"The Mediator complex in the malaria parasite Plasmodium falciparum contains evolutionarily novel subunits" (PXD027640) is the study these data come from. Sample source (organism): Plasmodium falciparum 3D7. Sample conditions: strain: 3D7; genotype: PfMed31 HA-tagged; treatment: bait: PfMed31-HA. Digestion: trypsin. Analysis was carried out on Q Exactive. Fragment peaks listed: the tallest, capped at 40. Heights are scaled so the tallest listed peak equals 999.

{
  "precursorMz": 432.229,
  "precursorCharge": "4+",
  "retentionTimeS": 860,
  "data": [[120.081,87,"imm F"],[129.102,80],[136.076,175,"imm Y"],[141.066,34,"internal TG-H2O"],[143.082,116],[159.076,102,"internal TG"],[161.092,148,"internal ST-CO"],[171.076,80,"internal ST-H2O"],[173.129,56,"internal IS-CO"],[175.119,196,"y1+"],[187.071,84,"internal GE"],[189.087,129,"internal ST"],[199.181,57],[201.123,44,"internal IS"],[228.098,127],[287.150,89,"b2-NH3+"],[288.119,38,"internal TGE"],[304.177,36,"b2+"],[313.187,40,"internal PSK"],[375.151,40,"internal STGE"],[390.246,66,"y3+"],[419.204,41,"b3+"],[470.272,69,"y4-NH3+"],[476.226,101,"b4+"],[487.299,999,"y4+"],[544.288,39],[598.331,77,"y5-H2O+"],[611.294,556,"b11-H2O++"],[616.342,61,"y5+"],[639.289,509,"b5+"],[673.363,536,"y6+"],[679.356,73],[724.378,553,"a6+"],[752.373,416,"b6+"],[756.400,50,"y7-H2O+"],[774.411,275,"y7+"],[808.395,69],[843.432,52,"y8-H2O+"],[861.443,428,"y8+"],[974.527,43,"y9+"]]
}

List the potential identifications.
1. FRDGYLISTGEPSKR 99%

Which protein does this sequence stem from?
40S ribosomal protein S3 (PF3D7_1465900, Q8IKH8), residues 153 to 167.

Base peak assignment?
The peak at m/z 487.299 comes from y4+, that is, the last 4 residues (PSKR), charge 1+.

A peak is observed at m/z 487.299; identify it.
m/z 487.299 is labelled y4+, which refers to the last 4 residues (PSKR), charge 1+.

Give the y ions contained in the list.
y1, y3, y4, y5, y6, y7, y8 and y9.